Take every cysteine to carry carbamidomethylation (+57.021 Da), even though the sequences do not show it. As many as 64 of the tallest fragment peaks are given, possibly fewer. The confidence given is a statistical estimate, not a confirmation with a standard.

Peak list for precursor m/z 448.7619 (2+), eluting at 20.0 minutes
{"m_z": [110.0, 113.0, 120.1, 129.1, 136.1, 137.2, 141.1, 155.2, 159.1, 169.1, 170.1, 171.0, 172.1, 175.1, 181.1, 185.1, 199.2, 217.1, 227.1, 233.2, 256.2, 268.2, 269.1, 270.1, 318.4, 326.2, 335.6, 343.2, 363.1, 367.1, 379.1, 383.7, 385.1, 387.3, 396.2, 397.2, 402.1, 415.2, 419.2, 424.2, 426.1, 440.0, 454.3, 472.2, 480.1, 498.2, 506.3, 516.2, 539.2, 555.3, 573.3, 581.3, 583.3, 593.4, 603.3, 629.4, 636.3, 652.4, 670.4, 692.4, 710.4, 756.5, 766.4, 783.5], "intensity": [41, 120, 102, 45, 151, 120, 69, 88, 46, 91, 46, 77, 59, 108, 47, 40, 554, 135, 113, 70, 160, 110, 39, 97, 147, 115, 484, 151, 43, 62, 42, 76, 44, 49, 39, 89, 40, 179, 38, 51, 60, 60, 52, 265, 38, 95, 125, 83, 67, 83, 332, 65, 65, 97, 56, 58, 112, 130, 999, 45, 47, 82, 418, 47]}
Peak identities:
- y(6), 670.4
- a(2), 199.2
- y(6)(2+), 335.6
- y(7)-NH3, 766.4
- y(5), 573.3
- y(4), 472.2
- y(2), 256.2
- b(2), 227.1
- y(1), 155.2
- y(5)-H2O, 555.3
- y(3)-H2O, 367.1
- y(4)-H2O, 454.3
- y(7), 783.5
- y(3), 385.1
Likeliest peptide: ILPTSETK(+8), very high
Chemical formula: C33[13C]6H69N7[15N]2O14; Theoretical neutral mass: 895.5106 Da; Explained intensity: 48%; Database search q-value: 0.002; From protein: Protein SON (SON, P18583); Organism: Homo sapiens; Order taken from the database: none

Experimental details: The sample is from Homo sapiens. Digestion: trypsin. The instrument was Orbitrap Ascend, and the fragmentation method was HCD. Fragment tolerance: 0.5 m/z.